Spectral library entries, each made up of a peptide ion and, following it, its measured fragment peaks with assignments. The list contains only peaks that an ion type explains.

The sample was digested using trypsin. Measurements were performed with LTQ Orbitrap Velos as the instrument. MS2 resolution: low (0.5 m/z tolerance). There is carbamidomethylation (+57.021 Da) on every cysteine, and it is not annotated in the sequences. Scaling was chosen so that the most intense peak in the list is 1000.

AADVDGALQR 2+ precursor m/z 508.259
175.18:64 [y(1)]
258.12:118 [b(3)]
303.21:70 [y(2)]
329.21:136 [a(4)]
357.22:118 [b(4)]
416.33:110 [y(3)]
437.38:109 [y(8)^2]
472.36:224 [b(5)]
473.31:81 [b(5) isotope]
499.02:1000 [prec-H2O^2]
544.34:261 [y(5)]
600.18:92 [b(7)]
659.37:510 [y(6)]
660.38:130 [y(6) isotope]
713.40:60 [b(8)]
758.43:97 [y(7)]
873.44:145 [y(8)]
Reliability: very strong